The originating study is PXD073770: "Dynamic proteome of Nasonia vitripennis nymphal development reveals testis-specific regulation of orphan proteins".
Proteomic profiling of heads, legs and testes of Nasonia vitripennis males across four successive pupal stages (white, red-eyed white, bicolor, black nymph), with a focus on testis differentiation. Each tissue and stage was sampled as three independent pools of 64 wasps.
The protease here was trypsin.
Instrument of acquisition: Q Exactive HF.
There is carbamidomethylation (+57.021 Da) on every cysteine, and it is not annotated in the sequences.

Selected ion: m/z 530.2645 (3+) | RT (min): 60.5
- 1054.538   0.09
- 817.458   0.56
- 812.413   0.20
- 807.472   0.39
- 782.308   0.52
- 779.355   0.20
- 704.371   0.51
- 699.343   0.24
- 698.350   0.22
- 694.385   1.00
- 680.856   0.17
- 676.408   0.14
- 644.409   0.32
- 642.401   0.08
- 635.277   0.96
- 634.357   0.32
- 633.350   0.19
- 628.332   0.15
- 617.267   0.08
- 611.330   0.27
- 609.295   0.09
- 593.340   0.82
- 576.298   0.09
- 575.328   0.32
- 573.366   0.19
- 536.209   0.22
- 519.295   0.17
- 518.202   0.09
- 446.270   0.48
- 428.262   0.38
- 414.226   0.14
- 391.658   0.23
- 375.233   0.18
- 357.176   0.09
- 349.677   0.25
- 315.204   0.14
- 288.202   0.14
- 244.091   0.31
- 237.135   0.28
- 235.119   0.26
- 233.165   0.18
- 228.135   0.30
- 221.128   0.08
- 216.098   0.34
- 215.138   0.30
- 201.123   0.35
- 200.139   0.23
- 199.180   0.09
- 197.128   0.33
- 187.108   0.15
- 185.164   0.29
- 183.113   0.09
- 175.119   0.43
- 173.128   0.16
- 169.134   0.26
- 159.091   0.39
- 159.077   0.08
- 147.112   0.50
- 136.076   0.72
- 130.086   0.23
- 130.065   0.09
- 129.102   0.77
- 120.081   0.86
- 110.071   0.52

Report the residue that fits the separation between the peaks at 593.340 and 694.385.
The difference is 101.045, which corresponds to threonine (T), residue mass 101.048.

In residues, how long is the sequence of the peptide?
It has 14 residues.

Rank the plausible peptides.
HPDADVM(ox)ITFASLR
Certainty: high

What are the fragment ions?
175.119 = y1, 288.202 = y2, 375.233 = y3, 446.270 = y4, 593.340 = y5, 694.385 = y6, 807.472 = y7, 235.119 = b2, 536.209 = b5, 635.277 = b6, 782.308 = b7, 391.658 = b7++, 428.262 = y4-H2O, 575.328 = y5-H2O, 576.298 = y10-NH3++, 518.202 = b5-H2O, 617.267 = b6-H2O, 159.077 = internal AS, 173.128 = internal SL-CO, 183.113 = internal SL-H2O, 197.128 = internal IT-H2O, 201.123 = internal SL, 215.138 = internal IT, 110.071 = H immonium, 120.081 = F immonium

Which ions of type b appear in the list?
b2, b5, b6 and b7.